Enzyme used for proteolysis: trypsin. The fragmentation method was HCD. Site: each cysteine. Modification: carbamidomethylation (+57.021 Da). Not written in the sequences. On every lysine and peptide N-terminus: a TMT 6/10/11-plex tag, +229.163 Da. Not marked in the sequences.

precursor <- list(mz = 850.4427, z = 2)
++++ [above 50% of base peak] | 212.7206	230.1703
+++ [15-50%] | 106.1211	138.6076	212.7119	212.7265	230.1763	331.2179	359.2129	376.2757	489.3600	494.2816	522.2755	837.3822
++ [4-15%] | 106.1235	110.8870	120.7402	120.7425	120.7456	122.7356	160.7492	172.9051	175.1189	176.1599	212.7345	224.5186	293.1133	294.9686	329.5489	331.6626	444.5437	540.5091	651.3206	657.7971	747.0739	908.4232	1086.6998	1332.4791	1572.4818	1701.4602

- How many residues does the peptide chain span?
  11 residues long.

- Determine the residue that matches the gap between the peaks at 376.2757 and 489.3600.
  The gap comes to 113.0843. The residue that fits is leucine or isoleucine (L/I), residue mass 113.0841.

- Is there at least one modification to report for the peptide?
  None.

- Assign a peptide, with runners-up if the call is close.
  EYEADASTDIK
ID confidence: 0.99
Next best: none in contention

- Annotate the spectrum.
  intact tag = 230.1703, a(1) = 331.2179, b(1) = 359.2129, y(1) = 376.2757, y(2) = 489.3600, a(2) = 494.2816, b(2) = 522.2755, b(3) = 651.3206, b(5) = 837.3822, b(6) = 908.4232

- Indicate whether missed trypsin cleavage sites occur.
  No missed sites.

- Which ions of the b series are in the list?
  b1, b2, b3, b5 and b6.

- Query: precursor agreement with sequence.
  Error -0.6 ppm vs. calculated m/z 850.4432.